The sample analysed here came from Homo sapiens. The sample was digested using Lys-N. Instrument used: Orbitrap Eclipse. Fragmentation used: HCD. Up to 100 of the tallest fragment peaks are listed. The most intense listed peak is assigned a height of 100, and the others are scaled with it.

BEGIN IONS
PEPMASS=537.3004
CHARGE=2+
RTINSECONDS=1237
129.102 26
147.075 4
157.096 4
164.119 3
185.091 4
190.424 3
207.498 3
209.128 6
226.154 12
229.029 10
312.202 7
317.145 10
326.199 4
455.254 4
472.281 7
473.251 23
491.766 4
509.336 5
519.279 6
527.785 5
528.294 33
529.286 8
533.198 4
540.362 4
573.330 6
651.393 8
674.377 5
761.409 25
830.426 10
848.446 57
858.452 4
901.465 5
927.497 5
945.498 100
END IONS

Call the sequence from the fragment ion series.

Precursor m/z 537.3004, charge 2+, neutral mass 1072.586 Da.

Series: y; read from: C-terminus; start: water plus a proton (19.018):
y ion 472.281: +453.263 = a gap, left open
y ion 573.330: +101.049 = T
y ion 674.377: +101.047 = T
y ion 761.409: +87.032 = S
y ion 848.446: +87.037 = S
y ion 945.498: +97.052 = P
Subtract the last y ion from the whole peptide (MH+): 128.10 = K

What the steps support is KPSSTT[453.263]; they leave the rest open.

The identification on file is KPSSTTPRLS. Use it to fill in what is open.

The gap of 453.263 is PRLS, calculated 453.270.
Its calculated mass is 1072.588 Da, and the precursor gives 1072.586.

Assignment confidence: secure, 99%
Assigned peaks: y9 at 945.498, y8 at 848.446, precursor-H2O++ at 528.294, y7 at 761.409, y9++ at 473.251, b2 at 226.154, y8-H2O at 830.426, y4 at 472.281, y5 at 573.330, b2-NH3 at 209.128, y9-H2O at 927.497, y6 at 674.377, y4-NH3 at 455.254, int(PS) at 185.091, int(PS-CO) at 157.096